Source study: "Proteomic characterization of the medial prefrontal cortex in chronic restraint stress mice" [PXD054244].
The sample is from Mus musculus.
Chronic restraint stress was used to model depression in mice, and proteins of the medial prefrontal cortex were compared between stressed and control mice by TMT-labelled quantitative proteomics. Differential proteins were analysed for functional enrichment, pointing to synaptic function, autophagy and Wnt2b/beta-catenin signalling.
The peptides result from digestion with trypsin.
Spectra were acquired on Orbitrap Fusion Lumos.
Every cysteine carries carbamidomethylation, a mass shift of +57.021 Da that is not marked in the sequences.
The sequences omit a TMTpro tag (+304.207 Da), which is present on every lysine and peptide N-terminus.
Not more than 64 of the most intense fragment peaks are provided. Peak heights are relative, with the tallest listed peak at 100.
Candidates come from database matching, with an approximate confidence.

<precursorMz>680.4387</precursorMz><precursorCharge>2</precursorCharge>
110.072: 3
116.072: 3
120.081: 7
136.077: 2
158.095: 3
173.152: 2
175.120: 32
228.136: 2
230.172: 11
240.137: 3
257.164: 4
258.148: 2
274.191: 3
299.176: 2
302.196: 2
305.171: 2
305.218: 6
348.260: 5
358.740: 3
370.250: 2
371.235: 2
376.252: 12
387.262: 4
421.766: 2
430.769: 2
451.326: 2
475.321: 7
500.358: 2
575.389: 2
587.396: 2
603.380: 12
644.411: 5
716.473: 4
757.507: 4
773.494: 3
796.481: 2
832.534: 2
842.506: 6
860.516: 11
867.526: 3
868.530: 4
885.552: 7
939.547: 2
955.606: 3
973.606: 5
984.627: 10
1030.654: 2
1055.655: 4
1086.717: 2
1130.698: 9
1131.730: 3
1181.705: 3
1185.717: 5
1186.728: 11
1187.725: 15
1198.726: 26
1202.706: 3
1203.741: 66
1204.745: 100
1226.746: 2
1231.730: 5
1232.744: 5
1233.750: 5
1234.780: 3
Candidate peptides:
1) AVQLGSLLVR (confident, 99%)
Molecular formula: C55[13C]7H111N15[15N]2O16 | Calculated monoisotopic mass: 1358.8570 Da | Explained intensity: 32% | Backbone bonds with an ion: 9 of 9 | Protein: Constitutive coactivator of peroxisome proliferator-activated receptor gamma (Fam120b, Q6RI63)
Labelled peaks:
110.072: 3 <n/a>
116.072: 3 <n/a>
120.081: 7 <n/a>
136.077: 2 <n/a>
158.095: 3 <y1-NH3>
173.152: 2 <n/a>
175.120: 32 <y1>
228.136: 2 <n/a>
230.172: 11 <n/a>
240.137: 3 <internal-LGS-H2O>
257.164: 4 <y2-NH3>
258.148: 2 <internal-LGS>
274.191: 3 <y2>
299.176: 2 <n/a>
302.196: 2 <n/a>
305.171: 2 <n/a>
305.218: 6 <tag ion>
348.260: 5 <a1>
358.740: 3 <n/a>
370.250: 2 <y3-NH3>
371.235: 2 <n/a>
376.252: 12 <b1>
387.262: 4 <n/a>
421.766: 2 <n/a>
430.769: 2 <n/a>
451.326: 2 <n/a>
475.321: 7 <b2>
500.358: 2 <y4>
575.389: 2 <a3>
587.396: 2 <y5>
603.380: 12 <b3>
644.411: 5 <y6>
716.473: 4 <b4>
757.507: 4 <y7>
773.494: 3 <b5>
796.481: 2 <n/a>
832.534: 2 <n/a>
842.506: 6 <b6-H2O>
860.516: 11 <b6>
867.526: 3 <n/a>
868.530: 4 <y8-NH3>
885.552: 7 <y8>
939.547: 2 <n/a>
955.606: 3 <b7-H2O>
973.606: 5 <b7>
984.627: 10 <y9>
1030.654: 2 <n/a>
1055.655: 4 <n/a>
1086.717: 2 <n/a>
1130.698: 9 <n/a>
1131.730: 3 <n/a>
1181.705: 3 <n/a>
1185.717: 5 <n/a>
1186.728: 11 <n/a>
1187.725: 15 <n/a>
1198.726: 26 <n/a>
1202.706: 3 <n/a>
1203.741: 66 <n/a>
1204.745: 100 <n/a>
1226.746: 2 <n/a>
1231.730: 5 <n/a>
1232.744: 5 <n/a>
1233.750: 5 <n/a>
1234.780: 3 <n/a>